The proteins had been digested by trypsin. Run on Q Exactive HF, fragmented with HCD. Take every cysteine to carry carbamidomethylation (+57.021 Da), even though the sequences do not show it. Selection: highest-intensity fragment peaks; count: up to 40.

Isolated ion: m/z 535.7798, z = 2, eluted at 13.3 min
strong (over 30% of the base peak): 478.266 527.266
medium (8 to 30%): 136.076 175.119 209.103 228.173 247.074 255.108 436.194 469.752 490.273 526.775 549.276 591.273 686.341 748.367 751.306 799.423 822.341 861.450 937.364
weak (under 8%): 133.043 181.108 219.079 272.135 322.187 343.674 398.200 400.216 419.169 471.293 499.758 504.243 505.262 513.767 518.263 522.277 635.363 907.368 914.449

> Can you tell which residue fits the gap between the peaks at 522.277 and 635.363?
The separation is 113.086, consistent with leucine or isoleucine (L/I) at residue mass 113.084.

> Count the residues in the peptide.
8 residues.

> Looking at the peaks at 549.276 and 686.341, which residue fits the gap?
The spacing comes out at 137.065. That corresponds to histidine (H), residue mass 137.059.

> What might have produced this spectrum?
DRLHLCTR 99%

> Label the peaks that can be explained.
133.043: imm. C(cam), 175.119: y1, 255.108: b2-NH3, 272.135: b2, 343.674: y5 2+, 398.200: b6 2+, 400.216: y6 2+, 419.169: y3-NH3, 436.194: y3, 469.752: y7-NH3 2+, 478.266: y7 2+, 522.277: b4, 526.775: precursor-H2O 2+, 527.266: precursor-NH3 2+, 549.276: y4, 635.363: b5, 686.341: y5, 799.423: y6
Another precursor seems to contribute: MDACSAEER, 2+, precursor 534.71. Ions: 247.074: b2, 504.243: y4, 591.273: y5, 751.306: y6, 822.341: y7, 937.364: y8